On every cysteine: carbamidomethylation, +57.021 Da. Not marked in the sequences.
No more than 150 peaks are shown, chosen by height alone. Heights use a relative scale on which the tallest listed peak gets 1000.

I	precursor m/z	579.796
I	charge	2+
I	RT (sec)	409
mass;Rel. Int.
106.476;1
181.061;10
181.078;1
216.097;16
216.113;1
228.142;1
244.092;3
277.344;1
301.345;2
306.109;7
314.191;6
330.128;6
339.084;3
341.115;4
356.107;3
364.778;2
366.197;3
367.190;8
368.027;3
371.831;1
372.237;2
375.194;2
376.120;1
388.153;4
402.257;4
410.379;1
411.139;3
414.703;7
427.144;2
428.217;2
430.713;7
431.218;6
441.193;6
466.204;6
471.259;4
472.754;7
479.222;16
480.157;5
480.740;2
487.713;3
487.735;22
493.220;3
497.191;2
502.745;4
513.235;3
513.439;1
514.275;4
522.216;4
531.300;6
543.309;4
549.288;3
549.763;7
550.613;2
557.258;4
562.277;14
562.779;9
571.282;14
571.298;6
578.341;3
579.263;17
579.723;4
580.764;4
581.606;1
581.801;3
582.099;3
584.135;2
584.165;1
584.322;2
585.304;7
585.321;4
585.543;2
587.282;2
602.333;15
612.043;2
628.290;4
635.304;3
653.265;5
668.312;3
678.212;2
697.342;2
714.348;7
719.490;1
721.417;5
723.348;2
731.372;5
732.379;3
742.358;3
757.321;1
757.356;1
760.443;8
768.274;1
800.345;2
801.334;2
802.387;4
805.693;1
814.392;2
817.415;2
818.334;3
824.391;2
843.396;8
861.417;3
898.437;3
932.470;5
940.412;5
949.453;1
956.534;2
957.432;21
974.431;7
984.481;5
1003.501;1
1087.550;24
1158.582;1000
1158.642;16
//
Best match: ALNEEAEARR [fairly confident]
PTMs: none | Formula: C46H79N17O18 | Calculated monoisotopic mass: 1157.5789 Da | Cleavages seen: 8 of 9 | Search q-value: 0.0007 | Measured neutral mass: 1157.577 Da
Explained peaks: 314.191 -> y2-NH3, 366.197 -> y6²⁺, 402.257 -> y3, 428.217 -> b4, 430.713 -> y7²⁺, 431.218 -> y7²⁺ isotope, 479.222 -> y8-NH3²⁺, 487.735 -> y8²⁺, 514.275 -> y4-NH3, 531.300 -> y4, 557.258 -> b5, 571.282 -> prec-NH3²⁺, 584.322 -> y5-H2O, 585.304 -> y5-NH3, 602.333 -> y5, 628.290 -> b6, 714.348 -> y6-NH3, 731.372 -> y6, 732.379 -> y6 isotope, 843.396 -> y7-NH3, 957.432 -> y8-NH3, 984.481 -> b9, 1087.550 -> y9, 1158.582 -> prec

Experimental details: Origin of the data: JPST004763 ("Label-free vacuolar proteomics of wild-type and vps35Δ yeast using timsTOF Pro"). The analysed material came from Saccharomyces cerevisiae. Sample conditions: strain: BY4741; material: isolated vacuoles; genotype: vps35 deletion; time: stationary phase. Peptides were generated by digestion with trypsin. Data were collected on timsTOF Pro.